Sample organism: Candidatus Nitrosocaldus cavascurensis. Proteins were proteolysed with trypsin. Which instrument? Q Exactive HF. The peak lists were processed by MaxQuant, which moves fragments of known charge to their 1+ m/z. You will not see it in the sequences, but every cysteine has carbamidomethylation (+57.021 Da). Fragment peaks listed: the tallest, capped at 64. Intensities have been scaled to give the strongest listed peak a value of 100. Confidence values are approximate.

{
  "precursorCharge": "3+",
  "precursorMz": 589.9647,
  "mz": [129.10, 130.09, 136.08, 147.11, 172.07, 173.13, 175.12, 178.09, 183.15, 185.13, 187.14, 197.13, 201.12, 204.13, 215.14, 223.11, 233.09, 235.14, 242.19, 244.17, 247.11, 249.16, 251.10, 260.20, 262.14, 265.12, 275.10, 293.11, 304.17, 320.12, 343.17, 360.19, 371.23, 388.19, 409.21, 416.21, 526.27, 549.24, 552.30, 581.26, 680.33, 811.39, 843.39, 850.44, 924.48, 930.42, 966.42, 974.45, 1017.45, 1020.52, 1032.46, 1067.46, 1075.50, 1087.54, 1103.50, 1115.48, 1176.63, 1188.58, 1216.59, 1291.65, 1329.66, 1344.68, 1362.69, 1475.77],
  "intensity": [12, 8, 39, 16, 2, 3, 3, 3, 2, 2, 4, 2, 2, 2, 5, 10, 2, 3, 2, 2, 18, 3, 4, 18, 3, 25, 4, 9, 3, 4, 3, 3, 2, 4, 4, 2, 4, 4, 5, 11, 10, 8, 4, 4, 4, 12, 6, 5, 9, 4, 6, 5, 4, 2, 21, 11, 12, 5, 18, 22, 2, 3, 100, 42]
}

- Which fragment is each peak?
  - 147.11: y1+
- 260.20: y2+
- 552.30: y4+
- 1020.52: y8+
- 1176.63: y9+
- 1291.65: y10+
- 1362.69: y11+
- 1475.77: y12+
- 293.11: b2+
- 974.45: b8+
- 1087.54: b9+
- 1216.59: b10+
- 811.39: b13++
- 129.10: y1-H2O+
- 130.09: y1-NH3+
- 242.19: y2-H2O+
- 371.23: y3-H2O+
- 1344.68: y11-H2O+
- 275.10: b2-H2O+
- 388.19: b3-H2O+
- 265.12: a2+
- 1188.58: a10+
- 185.13: internal IA
- 343.17: internal ADR
- 136.08: imm. Y

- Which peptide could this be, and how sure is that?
    EYIADRPEIEYELK (very strong)